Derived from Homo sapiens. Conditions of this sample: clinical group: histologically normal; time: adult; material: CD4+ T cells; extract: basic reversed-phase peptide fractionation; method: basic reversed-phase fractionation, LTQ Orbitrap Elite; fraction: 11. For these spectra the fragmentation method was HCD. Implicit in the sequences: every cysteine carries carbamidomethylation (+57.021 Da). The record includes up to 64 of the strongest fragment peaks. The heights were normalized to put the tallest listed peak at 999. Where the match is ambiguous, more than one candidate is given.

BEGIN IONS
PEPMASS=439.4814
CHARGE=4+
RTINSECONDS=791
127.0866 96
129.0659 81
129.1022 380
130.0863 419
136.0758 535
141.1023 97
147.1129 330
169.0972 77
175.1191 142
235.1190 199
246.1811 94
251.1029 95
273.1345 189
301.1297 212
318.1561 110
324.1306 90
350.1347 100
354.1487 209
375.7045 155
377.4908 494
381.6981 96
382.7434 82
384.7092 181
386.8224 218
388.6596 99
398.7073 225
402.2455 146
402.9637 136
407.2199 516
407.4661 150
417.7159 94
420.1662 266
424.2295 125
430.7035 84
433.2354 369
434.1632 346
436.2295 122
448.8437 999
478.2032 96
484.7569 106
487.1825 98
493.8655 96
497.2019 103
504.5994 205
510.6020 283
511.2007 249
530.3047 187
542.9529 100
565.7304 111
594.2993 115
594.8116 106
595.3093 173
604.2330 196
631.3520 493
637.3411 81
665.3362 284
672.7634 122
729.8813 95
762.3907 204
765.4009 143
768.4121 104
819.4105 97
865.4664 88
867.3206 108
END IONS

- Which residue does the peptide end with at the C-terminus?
  R, that is, arginine.

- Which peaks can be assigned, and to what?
  y1 (175.1191) | y3 (402.2455) | y4 (530.3047) | y5 (631.3520) | y6 (768.4121) | y6²⁺ (384.7092) | y7 (865.4664) | y7²⁺ (433.2354) | y10²⁺ (594.8116) | y12²⁺ (729.8813) | y13²⁺ (765.4009) | y13³⁺ (510.6020) | y14³⁺ (542.9529) | y14⁴⁺ (407.4661) | b2 (129.0659) | y6-H2O²⁺ (375.7045) | y7-H2O²⁺ (424.2295)

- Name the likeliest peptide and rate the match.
  AGPANRPPEPHTQVQR
Probability: 99%